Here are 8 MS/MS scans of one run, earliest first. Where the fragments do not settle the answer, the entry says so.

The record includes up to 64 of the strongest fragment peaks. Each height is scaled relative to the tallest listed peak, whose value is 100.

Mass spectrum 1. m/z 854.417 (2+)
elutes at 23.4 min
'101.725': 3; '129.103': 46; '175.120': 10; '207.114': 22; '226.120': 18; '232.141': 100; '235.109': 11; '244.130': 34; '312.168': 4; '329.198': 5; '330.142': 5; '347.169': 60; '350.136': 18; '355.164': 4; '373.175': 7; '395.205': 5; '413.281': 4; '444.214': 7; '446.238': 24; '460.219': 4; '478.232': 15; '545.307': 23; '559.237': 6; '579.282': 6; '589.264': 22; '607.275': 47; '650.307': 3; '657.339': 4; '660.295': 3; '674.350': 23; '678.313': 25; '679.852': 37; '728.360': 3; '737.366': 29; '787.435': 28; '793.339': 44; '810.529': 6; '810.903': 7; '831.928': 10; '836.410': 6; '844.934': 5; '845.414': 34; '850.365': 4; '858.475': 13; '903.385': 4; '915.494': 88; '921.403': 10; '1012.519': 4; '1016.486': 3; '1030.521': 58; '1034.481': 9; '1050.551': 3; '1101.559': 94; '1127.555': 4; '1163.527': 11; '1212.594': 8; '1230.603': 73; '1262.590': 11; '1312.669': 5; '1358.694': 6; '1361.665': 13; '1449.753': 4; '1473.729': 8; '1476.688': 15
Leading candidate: SFDKEADGALEVVN(deam)GR
P(correct): 99%
Peak identities:
175.120: y1
207.114: a2
232.141: y2
235.109: b2
244.130: internal-DK
330.142: y3-NH3
347.169: y3
350.136: b3
355.164: internal-DKE-H2O
373.175: internal-DKE
444.214: internal-DKEA
446.238: y4
460.219: b4-H2O
478.232: b4
545.307: y5
579.282: a5
589.264: b5-H2O
607.275: b5
674.350: y6
678.313: b6
679.852: y13²⁺
728.360: y14-H2O²⁺
737.366: y14²⁺
787.435: y7
793.339: b7
810.903: y15²⁺
845.414: p-H2O²⁺
850.365: b8
858.475: y8
903.385: b9-H2O
915.494: y9
921.403: b9
1012.519: y10-H2O
1030.521: y10
1034.481: b10
1101.559: y11
1163.527: b11
1212.594: y12-H2O
1230.603: y12
1262.590: b12
1358.694: y13
1361.665: b13
1473.729: y14
1476.688: b14

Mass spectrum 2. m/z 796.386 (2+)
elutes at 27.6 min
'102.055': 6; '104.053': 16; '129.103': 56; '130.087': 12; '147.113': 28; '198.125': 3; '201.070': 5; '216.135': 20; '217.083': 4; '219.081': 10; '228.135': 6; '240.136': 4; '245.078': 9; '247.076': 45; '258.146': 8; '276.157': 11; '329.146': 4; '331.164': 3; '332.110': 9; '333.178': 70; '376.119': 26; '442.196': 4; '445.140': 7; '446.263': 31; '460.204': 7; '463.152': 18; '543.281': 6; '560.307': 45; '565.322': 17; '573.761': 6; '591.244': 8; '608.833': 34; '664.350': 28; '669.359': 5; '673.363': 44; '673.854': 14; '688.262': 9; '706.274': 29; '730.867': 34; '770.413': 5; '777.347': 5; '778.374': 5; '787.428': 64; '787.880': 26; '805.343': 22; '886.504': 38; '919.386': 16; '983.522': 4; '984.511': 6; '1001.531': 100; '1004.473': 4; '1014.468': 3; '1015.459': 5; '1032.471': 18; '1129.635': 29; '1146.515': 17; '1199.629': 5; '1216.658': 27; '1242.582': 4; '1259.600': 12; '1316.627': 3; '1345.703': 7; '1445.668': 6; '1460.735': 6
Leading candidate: MDESKDVNINIGEK
P(correct): 99%
Peak identities:
102.055: Imm-E
104.053: Imm-M
129.103: y1-H2O
130.087: y1-NH3
147.113: y1
198.125: internal-SK-H2O
216.135: internal-SK
217.083: internal-ES
219.081: a2
228.135: internal-NI
245.078: internal-DE
247.076: b2
258.146: y2-H2O
276.157: y2
329.146: internal-DVN
331.164: internal-SKD
332.110: internal-DES
333.178: y3
376.119: b3
445.140: b4-H2O
446.263: y4
460.204: internal-DESK
463.152: b4
543.281: y5-NH3
560.307: y5
565.322: y10²⁺
573.761: b10²⁺
591.244: b5
608.833: y11²⁺
664.350: y12-H2O²⁺
688.262: b6-H2O
706.274: b6
730.867: y13²⁺
770.413: y7-NH3
777.347: a7
787.428: y7
787.880: p-NH3²⁺
805.343: b7
886.504: y8
919.386: b8
983.522: y9-H2O
984.511: y9-NH3
1001.531: y9
1004.473: a9
1014.468: b9-H2O
1032.471: b9
1129.635: y10
1146.515: b10
1199.629: y11-NH3
1216.658: y11
1242.582: b11-NH3
1259.600: b11
1316.627: b12
1345.703: y12
1445.668: b13
1460.735: y13

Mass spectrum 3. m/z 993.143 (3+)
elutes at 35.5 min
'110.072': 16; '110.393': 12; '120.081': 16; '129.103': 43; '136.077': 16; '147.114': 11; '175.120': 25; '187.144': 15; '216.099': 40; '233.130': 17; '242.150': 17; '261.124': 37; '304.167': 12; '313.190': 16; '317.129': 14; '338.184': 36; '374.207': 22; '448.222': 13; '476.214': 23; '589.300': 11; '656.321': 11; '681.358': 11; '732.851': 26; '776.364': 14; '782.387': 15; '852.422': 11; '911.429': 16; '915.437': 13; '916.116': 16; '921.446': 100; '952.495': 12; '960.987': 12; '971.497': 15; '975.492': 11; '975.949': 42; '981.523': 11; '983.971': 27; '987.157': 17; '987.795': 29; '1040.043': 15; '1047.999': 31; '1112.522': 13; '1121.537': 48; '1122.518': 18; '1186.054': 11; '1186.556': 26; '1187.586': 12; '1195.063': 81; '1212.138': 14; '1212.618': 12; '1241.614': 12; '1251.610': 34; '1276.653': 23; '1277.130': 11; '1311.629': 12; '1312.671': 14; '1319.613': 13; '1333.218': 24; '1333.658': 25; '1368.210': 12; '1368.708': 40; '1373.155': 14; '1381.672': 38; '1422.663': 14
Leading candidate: no reliable match

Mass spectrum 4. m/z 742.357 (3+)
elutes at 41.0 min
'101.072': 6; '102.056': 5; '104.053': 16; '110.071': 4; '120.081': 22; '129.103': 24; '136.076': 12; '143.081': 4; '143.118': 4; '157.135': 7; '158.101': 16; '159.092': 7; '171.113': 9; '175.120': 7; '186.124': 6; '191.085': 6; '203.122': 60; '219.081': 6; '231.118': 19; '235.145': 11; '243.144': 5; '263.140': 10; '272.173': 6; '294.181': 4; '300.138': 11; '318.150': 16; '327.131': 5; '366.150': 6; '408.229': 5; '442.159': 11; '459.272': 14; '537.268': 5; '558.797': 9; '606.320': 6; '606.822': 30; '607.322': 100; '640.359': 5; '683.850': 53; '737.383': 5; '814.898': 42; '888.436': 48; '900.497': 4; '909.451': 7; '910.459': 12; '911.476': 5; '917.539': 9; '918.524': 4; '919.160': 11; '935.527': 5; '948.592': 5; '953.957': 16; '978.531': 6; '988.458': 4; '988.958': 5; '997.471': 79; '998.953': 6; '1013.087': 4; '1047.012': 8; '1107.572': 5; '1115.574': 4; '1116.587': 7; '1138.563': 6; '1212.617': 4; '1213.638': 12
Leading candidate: MVSMFFDGNYDFLGTARPR via the M+1 peak
P(correct): 99%
Peak identities:
104.053: Imm-M
120.081: Imm-F
136.076: Imm-Y
143.118: internal-LG-CO
171.113: internal-LG
175.120: y1
191.085: internal-SM-CO
203.122: a2
219.081: internal-SM
231.118: b2
272.173: y2
300.138: b3-H2O
318.150: b3
366.150: internal-SMF
459.272: y8²⁺
640.359: y6-NH3
683.850: y12²⁺
814.898: y14²⁺
888.436: y15²⁺
917.539: y8
953.957: y16²⁺
988.458: y17-H2O²⁺
988.958: y17-NH3²⁺
997.471: y17²⁺
1047.012: y18²⁺

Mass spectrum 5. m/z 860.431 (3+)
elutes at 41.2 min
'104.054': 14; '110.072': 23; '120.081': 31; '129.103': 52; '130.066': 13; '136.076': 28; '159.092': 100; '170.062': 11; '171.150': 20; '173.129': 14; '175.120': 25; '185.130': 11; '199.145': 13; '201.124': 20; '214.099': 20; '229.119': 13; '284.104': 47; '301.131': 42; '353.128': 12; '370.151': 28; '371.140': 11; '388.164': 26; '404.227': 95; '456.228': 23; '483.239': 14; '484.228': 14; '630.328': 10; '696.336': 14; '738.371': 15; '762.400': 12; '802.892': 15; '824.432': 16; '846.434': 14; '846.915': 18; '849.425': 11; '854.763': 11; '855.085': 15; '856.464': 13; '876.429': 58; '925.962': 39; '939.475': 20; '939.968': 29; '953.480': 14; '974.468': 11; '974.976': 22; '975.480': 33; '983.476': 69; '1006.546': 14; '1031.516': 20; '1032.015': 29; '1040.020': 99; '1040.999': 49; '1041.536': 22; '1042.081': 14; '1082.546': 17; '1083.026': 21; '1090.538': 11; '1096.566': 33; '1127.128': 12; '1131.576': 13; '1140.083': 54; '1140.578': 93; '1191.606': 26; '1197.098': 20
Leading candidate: WNSIIDVFENGLTHEKYETQR
P(correct): 75%
Peak identities:
110.072: Imm-H
120.081: Imm-F
136.076: Imm-Y
159.092: Imm-W
173.129: internal-SI-CO
175.120: y1
201.124: internal-SI
229.119: internal-ID
284.104: b2-NH3
301.131: b2
370.151: b3-H2O
371.140: b3-NH3
388.164: b3
404.227: y3
483.239: b4-H2O
484.228: b4-NH3
696.336: y5
738.371: y12²⁺
802.892: y13²⁺
824.432: y6
876.429: y14²⁺
925.962: y15²⁺
953.480: y7
974.468: y16-H2O²⁺
974.976: y16-H2O²⁺ 13C
975.480: y16-H2O²⁺ 13C2
983.476: y16²⁺
1031.516: y17-NH3²⁺
1032.015: y17-NH3²⁺ 13C
1040.020: y17²⁺
1090.538: y8
1096.566: y18²⁺
1131.576: y19-NH3²⁺
1140.083: y19²⁺
1140.578: y19²⁺ 13C
1197.098: y20²⁺

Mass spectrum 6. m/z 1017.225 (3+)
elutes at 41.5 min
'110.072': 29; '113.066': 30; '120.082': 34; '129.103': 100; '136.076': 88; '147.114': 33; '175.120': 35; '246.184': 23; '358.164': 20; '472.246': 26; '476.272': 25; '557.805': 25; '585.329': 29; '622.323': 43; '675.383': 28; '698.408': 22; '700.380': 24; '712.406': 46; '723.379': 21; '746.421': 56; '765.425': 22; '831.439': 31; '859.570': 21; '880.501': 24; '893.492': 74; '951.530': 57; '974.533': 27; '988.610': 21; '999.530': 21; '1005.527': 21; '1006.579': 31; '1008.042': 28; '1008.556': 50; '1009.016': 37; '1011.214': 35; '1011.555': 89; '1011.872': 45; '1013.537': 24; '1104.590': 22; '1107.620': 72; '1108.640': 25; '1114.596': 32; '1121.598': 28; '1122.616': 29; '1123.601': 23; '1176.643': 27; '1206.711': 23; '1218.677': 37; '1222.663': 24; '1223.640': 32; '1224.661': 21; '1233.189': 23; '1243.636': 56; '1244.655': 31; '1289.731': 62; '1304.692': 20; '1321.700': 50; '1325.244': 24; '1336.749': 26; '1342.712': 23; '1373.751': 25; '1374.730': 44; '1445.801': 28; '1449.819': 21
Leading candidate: ESLAAILKQEGYIEDVATEEGSIKLTLK via the M+1 peak
P(correct): 85%
Other candidates: ESLAAILKQ(deam)EGYIEDVATEEGSIKLTLK (5%)
The extra dalton could be deamidation or an isotope peak.
Peak identities under the best match:
129.103: y1-H2O
136.076: Imm-Y
147.114: y1
358.164: internal-IED
472.246: b5
585.329: b6
698.408: b7
700.380: b13-NH3²⁺
859.570: y8
974.533: y18-H2O²⁺
988.610: y9
1011.214: p-NH3³⁺
1011.555: p-NH3³⁺ 13C
1122.616: b11-H2O
1123.601: b11-NH3
1218.677: y11
1223.640: y22-H2O²⁺
1289.731: y12

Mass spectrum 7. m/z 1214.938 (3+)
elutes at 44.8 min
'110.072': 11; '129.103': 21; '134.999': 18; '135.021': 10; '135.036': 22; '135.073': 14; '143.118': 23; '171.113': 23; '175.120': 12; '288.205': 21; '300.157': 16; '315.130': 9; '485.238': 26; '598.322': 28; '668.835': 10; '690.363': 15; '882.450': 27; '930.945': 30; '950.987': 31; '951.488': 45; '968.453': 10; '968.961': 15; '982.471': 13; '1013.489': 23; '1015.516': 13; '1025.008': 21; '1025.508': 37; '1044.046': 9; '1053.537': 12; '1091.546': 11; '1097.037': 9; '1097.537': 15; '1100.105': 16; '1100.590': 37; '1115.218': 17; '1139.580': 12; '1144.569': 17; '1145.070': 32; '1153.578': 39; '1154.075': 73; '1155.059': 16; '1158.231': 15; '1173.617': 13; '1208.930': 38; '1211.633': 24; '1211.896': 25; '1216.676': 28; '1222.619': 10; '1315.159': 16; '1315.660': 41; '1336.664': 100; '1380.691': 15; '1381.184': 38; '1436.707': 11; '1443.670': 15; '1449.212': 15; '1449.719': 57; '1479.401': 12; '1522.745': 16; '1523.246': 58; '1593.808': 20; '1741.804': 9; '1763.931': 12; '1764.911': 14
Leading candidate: AVEANIFHMGEEDLGKHGIGSLPGSLYEAAMELR via the M+1 peak
P(correct): 99%
Peak identities:
110.072: Imm-H
143.118: a2
171.113: b2
175.120: y1
288.205: y2
300.157: b3
315.130: internal-EAN
485.238: b5
598.322: b6
668.835: y12²⁺
690.363: y6
882.450: b8
930.945: b17-H2O²⁺
950.987: y18²⁺
951.488: y18²⁺ 13C
968.453: b18²⁺
968.961: b18²⁺ 13C
982.471: y8
1013.489: b9
1025.008: b19²⁺
1025.508: b19²⁺ 13C
1097.037: b21²⁺
1097.537: b21²⁺ 13C
1100.105: y21²⁺
1144.569: b22-H2O²⁺
1145.070: b22-NH3²⁺
1153.578: b22²⁺
1154.075: b22²⁺ 13C
1208.930: p-NH3³⁺
1315.159: y25²⁺
1315.660: y25²⁺ 13C
1336.664: y12
1380.691: y26²⁺
1381.184: y26²⁺ 13C
1449.212: y27²⁺
1449.719: y27²⁺ 13C
1522.745: y28²⁺
1523.246: y28²⁺ 13C
1593.808: y15
1741.804: b16
1763.931: y17

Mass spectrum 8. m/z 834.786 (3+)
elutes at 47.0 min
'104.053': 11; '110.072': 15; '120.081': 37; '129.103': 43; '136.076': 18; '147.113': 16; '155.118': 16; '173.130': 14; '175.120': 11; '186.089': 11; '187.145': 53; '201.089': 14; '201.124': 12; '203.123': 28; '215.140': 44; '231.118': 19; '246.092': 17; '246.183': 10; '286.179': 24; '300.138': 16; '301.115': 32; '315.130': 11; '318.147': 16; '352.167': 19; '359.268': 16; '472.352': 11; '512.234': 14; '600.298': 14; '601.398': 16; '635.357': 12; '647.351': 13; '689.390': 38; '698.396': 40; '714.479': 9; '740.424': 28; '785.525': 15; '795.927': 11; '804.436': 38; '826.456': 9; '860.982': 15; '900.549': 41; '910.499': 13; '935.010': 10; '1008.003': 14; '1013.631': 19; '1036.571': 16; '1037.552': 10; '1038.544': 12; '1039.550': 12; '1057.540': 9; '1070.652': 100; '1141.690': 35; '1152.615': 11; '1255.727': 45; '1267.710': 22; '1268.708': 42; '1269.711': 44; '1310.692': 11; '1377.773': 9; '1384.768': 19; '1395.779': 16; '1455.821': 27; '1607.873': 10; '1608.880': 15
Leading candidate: VMSLGFFLPDPEQAVIW(ox)RGPVK
P(correct): 25%
Other candidates: VMSLGFFLPDPEQAVIWRGP(ox)VK (5%)
The fragments leave the site open.
Peak identities under the best match:
104.053: Imm-M
120.081: Imm-F
129.103: y1-H2O
147.113: y1
203.123: a2
231.118: b2
246.183: y2
300.138: b3-H2O
318.147: b3
352.167: internal-GFF
689.390: y12-H2O²⁺
698.396: y12²⁺
795.927: y14-NH3²⁺
804.436: y14²⁺
860.982: y15²⁺
1036.571: y18²⁺
1377.773: y12-H2O
1395.779: y12
1607.873: y14
1608.880: y14 13C

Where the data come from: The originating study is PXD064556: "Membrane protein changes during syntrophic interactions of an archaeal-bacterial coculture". Species listed for the study: Nitratidesulfovibrio vulgaris str. Hildenborough and Methanococcus maripaludis S2. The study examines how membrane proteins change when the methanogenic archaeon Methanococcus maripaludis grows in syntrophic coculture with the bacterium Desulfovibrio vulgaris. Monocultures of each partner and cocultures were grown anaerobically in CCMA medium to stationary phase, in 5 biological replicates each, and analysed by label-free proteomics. Conditions of this sample: material: whole cells; medium: CCMA medium, anaerobic, 37 °C; time: stationary phase. The enzyme used for digestion was trypsin. Tandem mass spectra were obtained on Orbitrap Exploris 480 by means of HCD fragmentation.